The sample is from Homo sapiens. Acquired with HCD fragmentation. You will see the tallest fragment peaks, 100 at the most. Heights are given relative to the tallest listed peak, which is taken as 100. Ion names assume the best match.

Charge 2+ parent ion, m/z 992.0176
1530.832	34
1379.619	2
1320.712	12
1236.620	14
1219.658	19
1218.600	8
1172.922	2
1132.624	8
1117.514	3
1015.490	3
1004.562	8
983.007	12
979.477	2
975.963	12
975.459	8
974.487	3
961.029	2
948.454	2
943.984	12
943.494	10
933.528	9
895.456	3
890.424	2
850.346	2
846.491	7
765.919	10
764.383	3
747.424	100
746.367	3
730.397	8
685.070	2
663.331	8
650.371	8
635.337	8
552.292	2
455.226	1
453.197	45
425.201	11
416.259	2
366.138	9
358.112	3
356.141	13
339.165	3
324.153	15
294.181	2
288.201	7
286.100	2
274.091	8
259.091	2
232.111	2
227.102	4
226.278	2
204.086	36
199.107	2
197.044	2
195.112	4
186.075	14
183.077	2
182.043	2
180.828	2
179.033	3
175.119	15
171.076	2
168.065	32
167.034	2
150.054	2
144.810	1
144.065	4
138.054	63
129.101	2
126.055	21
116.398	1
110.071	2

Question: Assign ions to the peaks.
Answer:
imm(H) 110.071
y1 175.119
b2 195.112
int. PE-CO 199.107
int. PE 227.102
int. EE 259.091
y2 288.201
int. VPP 294.181
b3 324.153
int. PEE 356.141
y3 416.259
a4 425.201
b4 453.197
a6 635.337
y5 650.371
b6 663.331
y6-NH3 730.397
b7-H2O 746.367
y6 747.424
b7 764.383
y14++ 765.919
y7 846.491
y8 933.528
y17++ 943.494
b9 979.477
p-H2O++ 983.007
y9 1004.562
y10 1132.624
b12-H2O 1218.600
y11 1219.658
b12 1236.620
y12 1320.712
y14 1530.832

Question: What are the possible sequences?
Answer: PPEEPLTSQASVPPHQLR
Confidence: near certain, 99%

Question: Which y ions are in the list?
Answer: y1, y2, y3, y5, y6, y7, y8, y9, y10, y11, y12, y14 and y17.

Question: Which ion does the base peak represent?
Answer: m/z 747.424 is identified as y6, representing the last 6 residues (PPHQLR), charge 1+.

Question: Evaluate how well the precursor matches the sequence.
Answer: The computed m/z is 992.0183; the error is therefore -0.8 ppm.